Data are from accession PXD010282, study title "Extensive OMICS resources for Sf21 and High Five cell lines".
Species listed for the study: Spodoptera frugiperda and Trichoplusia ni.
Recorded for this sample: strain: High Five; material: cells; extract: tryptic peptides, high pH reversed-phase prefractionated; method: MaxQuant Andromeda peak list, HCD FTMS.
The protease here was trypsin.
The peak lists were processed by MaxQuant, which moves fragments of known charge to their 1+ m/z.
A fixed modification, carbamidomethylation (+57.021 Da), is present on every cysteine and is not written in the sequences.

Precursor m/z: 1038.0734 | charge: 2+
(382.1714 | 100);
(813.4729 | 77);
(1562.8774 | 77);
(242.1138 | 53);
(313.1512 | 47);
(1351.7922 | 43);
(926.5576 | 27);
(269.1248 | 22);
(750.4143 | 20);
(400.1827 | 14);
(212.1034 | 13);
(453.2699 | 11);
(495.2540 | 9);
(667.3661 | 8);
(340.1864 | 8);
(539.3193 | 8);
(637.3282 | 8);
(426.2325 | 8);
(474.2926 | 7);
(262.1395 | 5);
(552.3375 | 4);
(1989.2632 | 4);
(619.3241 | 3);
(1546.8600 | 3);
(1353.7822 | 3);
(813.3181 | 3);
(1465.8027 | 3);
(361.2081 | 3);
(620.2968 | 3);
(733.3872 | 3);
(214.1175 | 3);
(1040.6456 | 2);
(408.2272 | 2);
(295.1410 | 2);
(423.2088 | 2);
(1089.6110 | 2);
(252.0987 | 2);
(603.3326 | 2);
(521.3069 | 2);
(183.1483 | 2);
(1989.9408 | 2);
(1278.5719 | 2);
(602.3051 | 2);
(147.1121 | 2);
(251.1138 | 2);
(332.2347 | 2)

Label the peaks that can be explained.
147.1121: y1 +K, 262.1395: y2 +D, 361.2081: y3 +V, 474.2926: y4 +L, 603.3326: y5 +E, 813.4729: y7 +PL, 926.5576: y8 +L, 1351.7922: y12, 1562.8774: y14 +PN, 242.1138: b2 +(+42.01)-AQ, 313.1512: b3 +A, 400.1827: b4 +S, 295.1410: b3-H2O, 382.1714: b4-H2O, 495.2540: b5-H2O, 214.1175: a2, 212.1034: int PN, 340.1864: int PLE, 426.2325: int PNTL, 453.2699: int LPLE, 539.3193: int PNTLL, 552.3375: int PLELV, 637.3282: int PNPNTL, 667.3661: int PLELVD

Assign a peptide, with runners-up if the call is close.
{"(+42.01)-AQASLPNPNTLLPLELVDK": "near certain, 99%"}